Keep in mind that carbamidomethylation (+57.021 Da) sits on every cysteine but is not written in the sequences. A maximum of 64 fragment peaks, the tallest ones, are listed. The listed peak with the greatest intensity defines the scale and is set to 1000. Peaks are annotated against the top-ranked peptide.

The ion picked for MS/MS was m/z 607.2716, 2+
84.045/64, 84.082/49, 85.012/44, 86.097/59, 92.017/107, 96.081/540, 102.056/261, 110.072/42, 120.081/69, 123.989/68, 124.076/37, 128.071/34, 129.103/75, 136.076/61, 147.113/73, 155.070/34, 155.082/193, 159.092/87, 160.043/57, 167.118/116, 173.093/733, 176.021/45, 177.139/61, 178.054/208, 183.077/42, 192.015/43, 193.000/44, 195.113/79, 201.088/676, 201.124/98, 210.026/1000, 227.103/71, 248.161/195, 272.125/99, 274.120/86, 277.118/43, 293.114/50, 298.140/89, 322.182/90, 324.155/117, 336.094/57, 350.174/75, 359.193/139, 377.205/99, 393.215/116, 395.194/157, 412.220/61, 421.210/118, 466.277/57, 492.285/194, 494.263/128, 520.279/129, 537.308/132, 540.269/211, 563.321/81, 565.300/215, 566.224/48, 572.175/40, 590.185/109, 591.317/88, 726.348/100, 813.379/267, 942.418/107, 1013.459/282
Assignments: 147.11: y1 +K | 248.16: y2 +T | 377.21: y3 +Q(+0.98) | 540.27: y4 +Y | 726.35: y5 +W | 813.38: y6 +S | 942.42: y7 +E | 1013.46: y8 +A | 201.09: b2 +AE | 272.13: b3 +A | 129.10: y1-18 | 359.19: y3-18 | 183.08: b2-18 | 173.09: a2 | 566.22: internal-ESWY | 84.05: imm E-18 | 84.08: imm K-17 | 102.06: imm E | 136.08: imm Y | 159.09: imm W
Suggested sequence: AEAESWYQ(+0.98)TK
Estimated confidence: 99%
PTMs: deamidation on Q8
Calculated mass: 1212.5299 Da
Precursor error: -1.0 ppm
Backbone bonds with an ion: 8 of 9
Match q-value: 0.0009
Measured neutral mass: 1212.529 Da

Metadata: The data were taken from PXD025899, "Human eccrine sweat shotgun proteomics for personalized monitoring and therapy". The material is from Homo sapiens. The sample: material: eccrine sweat; clinical group: healthy. Proteins were cut into peptides with trypsin. What were the spectra measured on? Q Exactive Plus. Fragment m/z values are singly charged equivalents where a charge could be assigned, and as recorded otherwise.